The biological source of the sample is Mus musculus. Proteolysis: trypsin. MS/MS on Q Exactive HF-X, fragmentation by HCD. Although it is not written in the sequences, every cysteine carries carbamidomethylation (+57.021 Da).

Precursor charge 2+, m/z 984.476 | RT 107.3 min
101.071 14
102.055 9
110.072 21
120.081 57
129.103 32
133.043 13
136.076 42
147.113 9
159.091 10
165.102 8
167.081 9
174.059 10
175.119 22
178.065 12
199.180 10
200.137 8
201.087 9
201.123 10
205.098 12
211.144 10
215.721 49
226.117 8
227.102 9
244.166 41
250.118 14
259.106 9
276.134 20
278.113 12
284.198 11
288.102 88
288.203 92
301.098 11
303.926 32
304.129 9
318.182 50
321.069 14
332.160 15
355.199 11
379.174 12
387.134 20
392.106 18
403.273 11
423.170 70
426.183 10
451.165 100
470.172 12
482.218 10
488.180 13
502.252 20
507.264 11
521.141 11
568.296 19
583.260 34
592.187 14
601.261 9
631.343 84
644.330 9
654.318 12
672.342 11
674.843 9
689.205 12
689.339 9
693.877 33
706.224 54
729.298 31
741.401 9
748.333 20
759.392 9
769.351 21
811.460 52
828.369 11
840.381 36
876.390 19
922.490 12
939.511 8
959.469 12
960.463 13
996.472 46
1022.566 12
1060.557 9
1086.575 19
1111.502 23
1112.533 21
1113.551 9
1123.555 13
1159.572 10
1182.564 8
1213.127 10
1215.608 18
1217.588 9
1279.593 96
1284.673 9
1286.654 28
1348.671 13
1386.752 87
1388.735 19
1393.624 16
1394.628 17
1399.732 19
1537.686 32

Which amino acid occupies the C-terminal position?
Arginine, R.

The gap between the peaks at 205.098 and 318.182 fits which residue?
The gap amounts to 113.084; the matching residue is leucine or isoleucine (L/I) at residue mass 113.084.

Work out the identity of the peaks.
1279.593: y11; 120.081: immonium F; 318.182: b3; 996.472: y8; 840.381: y6; 583.260: y4; 1537.686: y14; 1111.502: y9; 175.119: y1; 769.351: y5; 1394.628: y12+i; 1393.624: y12; 133.043: immonium C(cam); 205.098: b2; 284.198: internal GLL; 672.342: b7-17; 482.218: y3; 159.091: immonium W; 259.106: internal GSN

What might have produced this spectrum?
FGLLGSNPADGVAWTCFR (99%)

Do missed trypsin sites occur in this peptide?
Count: 0.

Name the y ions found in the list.
y1, y3, y4, y5, y6, y8, y9, y11, y12 and y14.

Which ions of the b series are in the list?
b2 and b3.